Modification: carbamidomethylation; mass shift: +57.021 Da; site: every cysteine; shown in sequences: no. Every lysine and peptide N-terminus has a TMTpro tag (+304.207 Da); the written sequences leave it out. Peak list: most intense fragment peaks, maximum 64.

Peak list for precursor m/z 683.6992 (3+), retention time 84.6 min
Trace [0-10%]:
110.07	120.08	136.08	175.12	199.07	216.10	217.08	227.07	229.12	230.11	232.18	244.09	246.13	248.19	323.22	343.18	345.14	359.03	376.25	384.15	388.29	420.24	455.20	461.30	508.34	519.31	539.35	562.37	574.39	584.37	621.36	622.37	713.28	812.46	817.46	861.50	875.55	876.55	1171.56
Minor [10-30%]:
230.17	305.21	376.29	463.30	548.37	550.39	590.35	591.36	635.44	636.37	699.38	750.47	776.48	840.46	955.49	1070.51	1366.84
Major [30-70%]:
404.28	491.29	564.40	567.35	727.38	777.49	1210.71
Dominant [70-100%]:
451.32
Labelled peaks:
| m/z | ion |
|---|---|
| 136.08 | immonium Y |
| 199.07 | int DT-H2O |
| 216.10 | int QD-CO |
| 217.08 | int DT |
| 229.12 | int LD |
| 230.11 | int TQ |
| 244.09 | int QD |
| 305.21 | tag ion |
| 345.14 | int DTQ |
| 376.29 | a1 |
| 404.28 | b1 |
| 451.32 | y1 |
| 539.35 | a2 |
| 564.40 | y2 |
| 567.35 | b2 |
| 635.44 | y3 |
| 699.38 | a3 |
| 727.38 | b3 |
| 750.47 | y4 |
| 812.46 | a4 |
| 840.46 | b4 |
| 861.50 | y5-NH3 |
| 955.49 | b5 |
| 1070.51 | b6 |
| 1171.56 | b7 |
Potential peptides:
#1 VYCLDDTQDALK (confidence 0.99)
PTMs: only the fixed ones | Explained intensity: 52% | Bonds covered: 11 of 11 | Protein's organism: Mus musculus | Order taken from the database: none

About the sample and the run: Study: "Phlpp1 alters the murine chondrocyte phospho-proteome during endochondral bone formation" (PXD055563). The biological material was derived from Mus musculus. Sample conditions: material: chondrocytes; extract: total protein (unenriched); fraction: 01. Enzyme: trypsin. The experiment used Orbitrap Fusion Lumos as its mass spectrometer.